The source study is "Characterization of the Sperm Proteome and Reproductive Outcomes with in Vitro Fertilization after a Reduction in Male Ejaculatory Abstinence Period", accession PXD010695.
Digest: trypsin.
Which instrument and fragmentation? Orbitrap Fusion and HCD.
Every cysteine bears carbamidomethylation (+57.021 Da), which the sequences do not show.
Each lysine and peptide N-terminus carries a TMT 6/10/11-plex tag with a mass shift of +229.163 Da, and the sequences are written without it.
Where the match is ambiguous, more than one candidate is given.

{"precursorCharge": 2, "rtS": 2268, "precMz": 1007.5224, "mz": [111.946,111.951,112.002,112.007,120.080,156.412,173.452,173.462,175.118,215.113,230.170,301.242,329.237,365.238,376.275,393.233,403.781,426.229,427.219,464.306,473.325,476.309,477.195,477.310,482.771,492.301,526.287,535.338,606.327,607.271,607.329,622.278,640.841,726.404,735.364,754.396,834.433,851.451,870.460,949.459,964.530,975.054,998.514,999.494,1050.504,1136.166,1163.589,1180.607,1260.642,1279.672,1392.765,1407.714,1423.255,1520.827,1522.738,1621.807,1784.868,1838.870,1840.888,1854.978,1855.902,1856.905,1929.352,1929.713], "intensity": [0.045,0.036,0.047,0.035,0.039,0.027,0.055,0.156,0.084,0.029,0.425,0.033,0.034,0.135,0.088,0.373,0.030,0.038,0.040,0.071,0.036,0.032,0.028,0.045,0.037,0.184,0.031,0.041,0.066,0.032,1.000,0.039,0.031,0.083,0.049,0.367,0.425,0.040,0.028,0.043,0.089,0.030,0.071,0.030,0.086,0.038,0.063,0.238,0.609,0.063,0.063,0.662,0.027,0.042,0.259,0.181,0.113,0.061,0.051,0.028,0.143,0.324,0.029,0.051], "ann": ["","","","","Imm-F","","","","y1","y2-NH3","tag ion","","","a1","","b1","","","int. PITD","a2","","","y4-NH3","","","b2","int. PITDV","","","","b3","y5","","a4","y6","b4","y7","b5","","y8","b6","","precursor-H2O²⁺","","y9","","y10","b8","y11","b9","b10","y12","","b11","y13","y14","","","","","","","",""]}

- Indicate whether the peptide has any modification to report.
  No modifications to list.

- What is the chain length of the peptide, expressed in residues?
  15 residues.

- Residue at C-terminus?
  Arginine, written R.

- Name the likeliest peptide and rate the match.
  YVDFPITDVLQMMGR 99%

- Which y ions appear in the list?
  y1, y5, y6, y7, y8, y9, y10, y11, y12, y13 and y14.